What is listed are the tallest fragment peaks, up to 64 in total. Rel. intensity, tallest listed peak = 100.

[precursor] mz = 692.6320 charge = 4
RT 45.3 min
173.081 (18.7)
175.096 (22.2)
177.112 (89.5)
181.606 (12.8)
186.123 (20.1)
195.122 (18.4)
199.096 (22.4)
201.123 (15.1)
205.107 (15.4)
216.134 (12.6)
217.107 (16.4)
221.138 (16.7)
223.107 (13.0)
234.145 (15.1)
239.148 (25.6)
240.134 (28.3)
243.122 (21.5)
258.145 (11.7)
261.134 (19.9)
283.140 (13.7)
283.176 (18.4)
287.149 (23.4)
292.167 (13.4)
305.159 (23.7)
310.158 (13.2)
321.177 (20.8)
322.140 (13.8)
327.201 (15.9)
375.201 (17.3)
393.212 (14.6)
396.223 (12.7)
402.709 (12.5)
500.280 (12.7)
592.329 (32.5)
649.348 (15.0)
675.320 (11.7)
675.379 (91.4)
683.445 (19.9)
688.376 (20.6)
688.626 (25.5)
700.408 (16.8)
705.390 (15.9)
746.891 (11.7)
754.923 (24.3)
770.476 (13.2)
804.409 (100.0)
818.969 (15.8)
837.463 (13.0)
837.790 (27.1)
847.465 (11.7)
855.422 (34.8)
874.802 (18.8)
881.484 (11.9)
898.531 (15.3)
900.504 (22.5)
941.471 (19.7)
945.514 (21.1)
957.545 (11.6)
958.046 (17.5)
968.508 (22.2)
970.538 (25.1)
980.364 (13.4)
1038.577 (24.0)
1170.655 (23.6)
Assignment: KESYAIYIYKVLKQVHPDTGISSK - 99%
PTMs: none; Elemental formula: C128H203N31O37; Calculated mass: 2766.4956 Da; Mass error: +1.2 ppm; Bond coverage: 12 of 23; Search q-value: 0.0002; Observed mass: 2766.499 Da; Order not shown by the fragments: K1-E2, S3-I6, L12-V15, P17-D18, T19-I21, S23-K24
Annotation: 216.134 [y2-H2O]; 234.145 [y2]; 240.134 [b2-H2O]; 258.145 [b2]; 321.177 [y3]; 322.140 [internal SYA]; 402.709 [y8(2+)]; 592.329 [y6]; 688.376 [parent-NH3(4+)]; 688.626 [parent-NH3(4+) 13C]; 705.390 [y13(2+)]; 754.923 [y14(2+)]; 804.409 [y8]; 818.969 [y15(2+)]; 837.463 [y22(3+)]; 837.790 [y22(3+) 13C]; 855.422 [b7]; 900.504 [y16(2+)]; 941.471 [y9]; 968.508 [b8]; 1038.577 [y18(2+)]

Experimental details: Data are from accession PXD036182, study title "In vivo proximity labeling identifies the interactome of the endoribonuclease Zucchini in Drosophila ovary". The biological material was derived from Drosophila melanogaster. Ovaries lysed in SDS, acetone precipitated, urea denatured, reduced, alkylated, trypsin digested; biotinylated peptides enriched on streptavidin beads and eluted with acetonitrile/TFA; label-free LC-MS/MS on Orbitrap Eclipse. Conditions of this sample: material: ovary; extract: streptavidin-enriched biotinylated peptides. Digestion was done with trypsin. Run on Orbitrap Eclipse, fragmented with HCD.